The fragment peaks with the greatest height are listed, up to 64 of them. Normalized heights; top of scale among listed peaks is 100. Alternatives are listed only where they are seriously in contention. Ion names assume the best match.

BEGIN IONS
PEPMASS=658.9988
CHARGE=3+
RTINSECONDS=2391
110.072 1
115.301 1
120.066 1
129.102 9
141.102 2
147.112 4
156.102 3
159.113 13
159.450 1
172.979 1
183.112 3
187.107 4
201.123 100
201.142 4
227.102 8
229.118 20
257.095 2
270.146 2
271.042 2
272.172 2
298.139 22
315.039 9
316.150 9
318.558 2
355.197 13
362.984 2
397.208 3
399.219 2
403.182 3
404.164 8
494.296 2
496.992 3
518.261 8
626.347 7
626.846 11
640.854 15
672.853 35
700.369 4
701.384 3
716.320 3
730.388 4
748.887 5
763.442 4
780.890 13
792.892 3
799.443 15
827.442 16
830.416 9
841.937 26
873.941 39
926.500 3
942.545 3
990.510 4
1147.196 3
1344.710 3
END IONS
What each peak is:
110.07  H immonium
129.10  y1-H2O
147.11  y1
159.11  int(SV-CO)
187.11  int(SV)
201.12  a2
227.10  int(PE)
229.12  b2
298.14  b3-H2O
316.15  b3
355.20  int(PEK)
397.21  b4-H2O
403.18  int(SVTD)
518.26  int(PEKY)
640.85  y11-CH4SO²⁺
672.85  y11²⁺
730.39  y6
748.89  y13-CH4SO²⁺
763.44  y7-CH4SO
780.89  y13²⁺
827.44  y7
830.42  y14²⁺
841.94  y15-CH4SO²⁺
873.94  y15²⁺
990.51  y8
1344.71  y11
Shortlist: {"DISVTDPEKYPHM(ox)LSVK": "99%"}
Modified residues: oxidation on M13; Calculated mass: 1973.9768 Da; Precursor mass error: -1.1 ppm; Intensity explained: 79%; Backbone bonds with an ion: 8 of 16; Organism: Homo sapiens

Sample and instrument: Species sampled: Homo sapiens. Which fragmentation method? HCD.